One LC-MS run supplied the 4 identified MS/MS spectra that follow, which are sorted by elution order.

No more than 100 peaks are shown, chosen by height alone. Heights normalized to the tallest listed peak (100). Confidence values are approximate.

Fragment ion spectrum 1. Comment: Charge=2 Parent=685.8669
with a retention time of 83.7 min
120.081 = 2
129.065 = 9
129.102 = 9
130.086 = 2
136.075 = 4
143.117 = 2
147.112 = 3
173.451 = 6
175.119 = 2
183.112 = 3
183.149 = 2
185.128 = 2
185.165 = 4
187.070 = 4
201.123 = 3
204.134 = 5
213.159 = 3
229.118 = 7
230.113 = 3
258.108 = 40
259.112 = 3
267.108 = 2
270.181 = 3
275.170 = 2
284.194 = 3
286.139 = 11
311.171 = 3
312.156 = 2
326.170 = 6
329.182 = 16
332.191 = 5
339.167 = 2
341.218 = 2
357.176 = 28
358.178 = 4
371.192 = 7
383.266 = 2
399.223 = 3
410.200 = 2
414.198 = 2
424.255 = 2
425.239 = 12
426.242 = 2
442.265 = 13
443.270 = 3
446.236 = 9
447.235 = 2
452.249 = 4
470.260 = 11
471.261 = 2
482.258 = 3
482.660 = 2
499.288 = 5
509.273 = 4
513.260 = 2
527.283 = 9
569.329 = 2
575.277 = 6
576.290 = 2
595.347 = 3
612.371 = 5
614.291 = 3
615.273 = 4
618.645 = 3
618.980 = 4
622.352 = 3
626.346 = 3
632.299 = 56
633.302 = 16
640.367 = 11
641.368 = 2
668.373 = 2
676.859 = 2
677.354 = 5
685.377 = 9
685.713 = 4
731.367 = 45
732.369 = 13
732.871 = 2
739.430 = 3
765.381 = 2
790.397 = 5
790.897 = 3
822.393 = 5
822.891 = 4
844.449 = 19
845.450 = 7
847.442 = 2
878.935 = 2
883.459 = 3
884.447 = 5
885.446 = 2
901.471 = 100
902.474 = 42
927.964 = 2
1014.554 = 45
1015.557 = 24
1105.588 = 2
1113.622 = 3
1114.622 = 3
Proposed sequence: AGEVLGLVGENGAGK [99%]
PTMs: none | Mass error: -0.7 ppm | Protein match: Sugar ABC transporter ATP-binding protein (WMQ36_17745, A0ABV1D8V5) | Protein positions: 33-47
Explained peaks: 129.065: b2, 129.102: y1-H2O, 130.086: y1-NH3, 147.112: y1, 185.165: VL-CO internal, 187.070: GE internal, 201.123: EV-CO internal, 204.134: y2, 213.159: VL internal, 229.118: EV internal, 230.113: a3, 258.108: b3, 259.112: b3 iso1, 270.181: VLG internal, 275.170: y3, 284.194: LGL internal, 286.139: GEV internal, 329.182: a4, 332.191: y4, 339.167: b4-H2O, 357.176: b4, 358.178: b4 iso1, 383.266: VLGL internal, 399.223: GEVL internal, 442.265: a5, 443.270: a5 iso1, 446.236: y5, 447.235: y5 iso1, 452.249: b5-H2O, 470.260: b5, 471.261: b5 iso1, 499.288: a6, 509.273: b6-H2O, 527.283: b6, 575.277: y6, 612.371: a7, 614.291: y7-H2O, 615.273: y7-NH3, 622.352: b7-H2O, 632.299: y7, 633.302: y7 iso1, 640.367: b7, 641.368: b7 iso1, 676.859: precursor-H2O^2+, 677.354: precursor-NH3^2+, 731.367: y8, 732.369: y8 iso1, 739.430: b8, 844.449: y9, 845.450: y9 iso1, 883.459: y10-H2O, 884.447: y10-NH3, 885.446: y10-NH3 iso1, 901.471: y10, 902.474: y10 iso1, 1014.554: y11, 1015.557: y11 iso1, 1113.622: y12, 1114.622: y12 iso1

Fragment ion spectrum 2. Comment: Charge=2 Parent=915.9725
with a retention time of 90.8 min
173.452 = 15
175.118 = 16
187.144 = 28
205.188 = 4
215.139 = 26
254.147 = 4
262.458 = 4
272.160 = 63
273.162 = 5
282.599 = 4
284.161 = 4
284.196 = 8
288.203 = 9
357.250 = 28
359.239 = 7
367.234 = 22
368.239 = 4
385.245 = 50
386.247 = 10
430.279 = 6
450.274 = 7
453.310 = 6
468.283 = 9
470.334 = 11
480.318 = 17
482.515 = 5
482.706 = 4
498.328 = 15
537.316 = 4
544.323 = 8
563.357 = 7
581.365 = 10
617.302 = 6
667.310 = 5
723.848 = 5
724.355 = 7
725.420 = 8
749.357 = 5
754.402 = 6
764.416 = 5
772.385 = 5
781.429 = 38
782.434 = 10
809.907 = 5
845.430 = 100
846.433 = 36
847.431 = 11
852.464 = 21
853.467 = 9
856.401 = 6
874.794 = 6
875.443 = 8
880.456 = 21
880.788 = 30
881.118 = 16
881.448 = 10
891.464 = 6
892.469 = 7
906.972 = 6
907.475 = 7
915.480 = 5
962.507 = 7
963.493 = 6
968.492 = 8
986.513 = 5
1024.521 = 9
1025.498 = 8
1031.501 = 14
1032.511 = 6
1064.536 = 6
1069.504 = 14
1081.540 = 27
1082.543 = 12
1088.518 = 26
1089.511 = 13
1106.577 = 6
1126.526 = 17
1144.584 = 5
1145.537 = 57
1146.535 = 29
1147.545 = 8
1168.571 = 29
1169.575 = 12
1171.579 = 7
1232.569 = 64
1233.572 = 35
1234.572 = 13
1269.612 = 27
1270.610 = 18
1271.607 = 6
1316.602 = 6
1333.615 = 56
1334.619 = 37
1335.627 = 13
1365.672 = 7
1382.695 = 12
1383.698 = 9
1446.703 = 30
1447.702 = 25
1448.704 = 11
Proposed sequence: TIGILTSGGDAPGM[Oxidation]NAAIR [98%]
PTMs: oxidation on M14 | Mass error: -0.1 ppm | Protein match: ATP-dependent 6-phosphofructokinase (pfkA, C0D2T2) | Protein positions: 7-25
Explained peaks: 175.118: y1, 187.144: a2, 215.139: b2, 254.147: b3-H2O, 272.160: b3, 273.162: b3 iso1, 284.196: IGI internal, 288.203: y2, 357.250: a4, 359.239: y3, 367.234: b4-H2O, 368.239: b4-H2O iso1, 385.245: b4, 386.247: b4 iso1, 430.279: y4, 470.334: a5, 480.318: b5-H2O, 498.328: b5, 544.323: y5, 581.365: b6-H2O, 667.310: y14^2+, 723.848: y15^2+, 724.355: y15^2+ iso1, 725.420: b8-H2O, 781.429: y8-CH4SO, 782.434: y8-CH4SO iso1, 845.430: y8, 846.433: y8 iso1, 847.431: y8 iso2, 852.464: y9-CH4SO, 853.467: y9-CH4SO iso1, 906.972: precursor-H2O^2+, 907.475: precursor-H2O^2+ iso1, 968.492: b11-H2O, 986.513: b11, 1024.521: y11-CH4SO, 1031.501: y10, 1032.511: y10 iso1, 1081.540: y12-CH4SO, 1082.543: y12-CH4SO iso1, 1088.518: y11, 1145.537: y12, 1146.535: y12 iso1, 1147.545: y12 iso2, 1168.571: y13-CH4SO, 1169.575: y13-CH4SO iso1, 1232.569: y13, 1233.572: y13 iso1, 1234.572: y13 iso2, 1269.612: b14-H2O, 1270.610: b14-H2O iso1, 1271.607: b14-H2O iso2, 1316.602: y14-NH3, 1333.615: y14, 1334.619: y14 iso1, 1335.627: y14 iso2, 1382.695: y15-CH4SO, 1383.698: y15-CH4SO iso1, 1446.703: y15, 1447.702: y15 iso1, 1448.704: y15 iso2

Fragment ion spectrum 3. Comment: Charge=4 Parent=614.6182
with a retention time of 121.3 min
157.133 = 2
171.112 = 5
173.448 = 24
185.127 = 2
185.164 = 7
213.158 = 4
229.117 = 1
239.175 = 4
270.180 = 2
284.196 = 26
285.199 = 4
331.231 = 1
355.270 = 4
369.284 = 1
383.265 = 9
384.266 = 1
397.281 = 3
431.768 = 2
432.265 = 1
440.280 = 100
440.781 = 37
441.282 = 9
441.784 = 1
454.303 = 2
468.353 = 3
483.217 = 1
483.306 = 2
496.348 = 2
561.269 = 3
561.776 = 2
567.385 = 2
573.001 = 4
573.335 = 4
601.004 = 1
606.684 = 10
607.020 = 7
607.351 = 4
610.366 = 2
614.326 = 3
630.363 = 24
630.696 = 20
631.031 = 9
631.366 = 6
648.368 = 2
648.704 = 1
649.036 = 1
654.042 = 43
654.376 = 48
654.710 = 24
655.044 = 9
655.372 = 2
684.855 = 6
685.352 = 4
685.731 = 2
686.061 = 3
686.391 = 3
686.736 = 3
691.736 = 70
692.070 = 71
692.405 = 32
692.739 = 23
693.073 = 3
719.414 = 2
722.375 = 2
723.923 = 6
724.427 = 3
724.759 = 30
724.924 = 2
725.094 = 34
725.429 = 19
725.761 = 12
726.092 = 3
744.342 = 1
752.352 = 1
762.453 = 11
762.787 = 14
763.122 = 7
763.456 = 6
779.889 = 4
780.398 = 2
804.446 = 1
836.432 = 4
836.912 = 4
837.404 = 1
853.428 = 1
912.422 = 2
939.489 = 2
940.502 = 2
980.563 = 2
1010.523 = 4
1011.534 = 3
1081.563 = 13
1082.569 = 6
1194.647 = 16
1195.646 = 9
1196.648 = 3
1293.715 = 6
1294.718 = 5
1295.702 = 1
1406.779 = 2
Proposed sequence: GLLVLAATNRPEILDPALLRPGR [99%]
PTMs: none | Mass error: +0.1 ppm
Explained peaks: 157.133: LA-CO internal, 171.112: b2, 185.127: LA internal, 185.164: LV-CO internal, 213.158: LV internal, 229.117: LD internal, 284.196: b3, 285.199: b3 iso1, 355.270: a4, 383.265: b4, 384.266: b4 iso1, 397.281: LVLA internal, 431.768: y8-NH3^2+, 440.280: y8^2+, 440.781: y8^2+ iso1, 441.282: y8^2+ iso2, 441.784: y8^2+ iso3, 468.353: a5, 496.348: b5, 567.385: b6, 573.001: y15^3+, 573.335: y15^3+ iso1, 606.684: y16^3+, 607.020: y16^3+ iso1, 607.351: y16^3+ iso2, 610.366: precursor-NH3^4+, 630.363: y17^3+, 630.696: y17^3+ iso1, 631.031: y17^3+ iso2, 631.366: y17^3+ iso3, 654.042: y18^3+, 654.376: y18^3+ iso1, 654.710: y18^3+ iso2, 655.044: y18^3+ iso3, 691.736: y19^3+, 692.070: y19^3+ iso1, 692.405: y19^3+ iso2, 692.739: y19^3+ iso3, 723.923: y13^2+, 724.427: y13^2+ iso1, 724.759: y20^3+, 724.924: y13^2+ iso2, 725.094: y20^3+ iso1, 725.429: y20^3+ iso2, 725.761: y20^3+ iso3, 762.453: y21^3+, 762.787: y21^3+ iso1, 763.122: y21^3+ iso2, 763.456: y21^3+ iso3, 980.563: y18^2+

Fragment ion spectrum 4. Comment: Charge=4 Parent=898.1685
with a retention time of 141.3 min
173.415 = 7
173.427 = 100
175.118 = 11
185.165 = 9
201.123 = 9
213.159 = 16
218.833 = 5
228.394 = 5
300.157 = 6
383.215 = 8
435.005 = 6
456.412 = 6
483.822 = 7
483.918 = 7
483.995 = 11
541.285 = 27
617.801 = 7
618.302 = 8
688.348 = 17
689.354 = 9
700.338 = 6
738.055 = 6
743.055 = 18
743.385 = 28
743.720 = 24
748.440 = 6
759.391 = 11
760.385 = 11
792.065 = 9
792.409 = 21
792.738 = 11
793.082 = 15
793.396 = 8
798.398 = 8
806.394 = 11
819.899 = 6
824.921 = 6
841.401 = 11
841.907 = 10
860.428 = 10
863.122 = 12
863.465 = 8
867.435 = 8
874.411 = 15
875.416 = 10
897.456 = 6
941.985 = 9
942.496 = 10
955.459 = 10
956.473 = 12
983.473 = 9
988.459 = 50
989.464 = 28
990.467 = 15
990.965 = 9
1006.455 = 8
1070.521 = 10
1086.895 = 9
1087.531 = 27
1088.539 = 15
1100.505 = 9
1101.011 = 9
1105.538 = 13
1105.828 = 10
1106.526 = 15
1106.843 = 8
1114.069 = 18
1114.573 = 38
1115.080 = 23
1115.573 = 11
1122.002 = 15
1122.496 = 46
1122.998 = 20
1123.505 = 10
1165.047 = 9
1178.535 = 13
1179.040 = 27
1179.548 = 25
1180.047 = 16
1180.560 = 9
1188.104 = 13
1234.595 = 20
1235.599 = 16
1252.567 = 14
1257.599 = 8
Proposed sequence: FKDGDAATEAYAKELADLC[+58.0055]DGIFVNDAFGTAHR [90%]
Explained peaks: 175.118: y1, 300.157: LAD internal, 383.215: y3, 541.285: y5, 617.801: y11^2+, 618.302: y11^2+ iso1, 688.348: y6, 689.354: y6 iso1, 759.391: y7, 841.401: b16^2+, 841.907: b16^2+ iso1, 874.411: y8, 875.416: y8 iso1, 955.459: b18^2+, 988.459: y9, 989.464: y9 iso1, 990.467: y9 iso2, 1006.455: b10, 1070.521: y10-NH3, 1087.531: y10, 1088.539: y10 iso1, 1122.002: b21^2+, 1178.535: b22^2+, 1179.040: b22^2+ iso1, 1179.548: b22^2+ iso2, 1180.047: b22^2+ iso3, 1234.595: y11, 1235.599: y11 iso1

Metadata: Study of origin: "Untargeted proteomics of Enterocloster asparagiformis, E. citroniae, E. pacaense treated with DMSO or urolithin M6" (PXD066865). Study of urolithin metabolism by gut Enterocloster species. Cultures of E. asparagiformis, E. citroniae and E. pacaense were treated with urolithin M6 or DMSO vehicle, and untargeted proteomics was used to find proteins induced by the urolithin, leading to a 10-hydroxy urolithin dehydroxylase operon (uxd). Experimental condition: material: cell lysate; treatment: vehicle (DMSO); time: 4 h. Digestion: trypsin. Note that the instrument was Orbitrap Fusion.